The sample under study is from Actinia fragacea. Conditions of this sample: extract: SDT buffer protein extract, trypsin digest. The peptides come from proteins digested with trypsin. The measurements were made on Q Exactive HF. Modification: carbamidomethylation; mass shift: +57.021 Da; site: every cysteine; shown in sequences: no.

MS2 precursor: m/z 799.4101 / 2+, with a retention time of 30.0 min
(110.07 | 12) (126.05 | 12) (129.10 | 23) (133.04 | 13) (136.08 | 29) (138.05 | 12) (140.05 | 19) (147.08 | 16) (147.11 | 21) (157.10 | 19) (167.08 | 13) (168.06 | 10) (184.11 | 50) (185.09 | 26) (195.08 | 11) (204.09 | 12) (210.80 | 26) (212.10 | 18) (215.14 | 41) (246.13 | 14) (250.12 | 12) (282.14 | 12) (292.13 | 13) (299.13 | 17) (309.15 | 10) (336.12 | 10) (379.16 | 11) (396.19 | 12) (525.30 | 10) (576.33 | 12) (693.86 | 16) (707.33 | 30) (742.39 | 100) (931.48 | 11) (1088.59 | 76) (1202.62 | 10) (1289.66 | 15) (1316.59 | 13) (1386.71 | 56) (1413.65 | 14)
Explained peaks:
- 129.10: y1-H2O
- 147.11: y1
- 157.10: int PS-CO
- 167.08: int PS-H2O
- 184.11: a2
- 185.09: int PS
- 195.08: b2-NH3
- 212.10: b2
- 215.14: int TL
- 282.14: int PPS
- 292.13: b3-NH3
- 299.13: int PSN
- 309.15: b3
- 379.16: b4-NH3
- 396.19: b4
- 576.33: y5
- 693.86: y13 2+
- 742.39: y14 2+
- 1088.59: y10
- 1202.62: y11
- 1289.66: y12
- 1386.71: y13
Top candidate: NPPSNPTNTVTNTLK - firm
PTMs: none | Molecular formula: C67H112N20O25 | Calculated mass: 1596.8107 Da | Bonds covered: 7 of 14 | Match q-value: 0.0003 | Precursor neutral mass: 1596.806 Da | Order not shown by the fragments: P6-V10, T11-L14